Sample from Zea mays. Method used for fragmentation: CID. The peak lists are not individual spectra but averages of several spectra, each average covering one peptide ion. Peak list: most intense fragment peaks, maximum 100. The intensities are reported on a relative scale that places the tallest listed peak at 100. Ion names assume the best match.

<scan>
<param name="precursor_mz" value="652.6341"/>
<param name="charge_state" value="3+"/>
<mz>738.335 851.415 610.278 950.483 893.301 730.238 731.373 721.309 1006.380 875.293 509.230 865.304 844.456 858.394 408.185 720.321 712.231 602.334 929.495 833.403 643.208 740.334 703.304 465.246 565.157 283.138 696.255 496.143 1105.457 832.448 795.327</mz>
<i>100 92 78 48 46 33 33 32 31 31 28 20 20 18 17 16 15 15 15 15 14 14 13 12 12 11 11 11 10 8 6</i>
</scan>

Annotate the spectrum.
- 408.185: y3
- 509.230: y4
- 610.278: y5
- 738.335: y6
- 851.415: y7
- 950.483: y8
- 643.208: b5
- 730.238: b6
- 893.301: b7
- 1006.380: b8
- 1105.457: b9
- 720.321: y6-18
- 721.309: y6-17
- 833.403: y7-18
- 712.231: b6-18
- 875.293: b7-18
- 283.138: a2
- 865.304: a7
- 496.143: internal YC[Carbamidomethyl]GD

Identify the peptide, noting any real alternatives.
FYC[Carbamidomethyl]GDSYIVLQTTC[Carbamidomethyl]TK, probability 99%

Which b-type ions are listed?
b5, b6, b7, b8 and b9.

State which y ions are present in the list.
y3, y4, y5, y6, y7 and y8.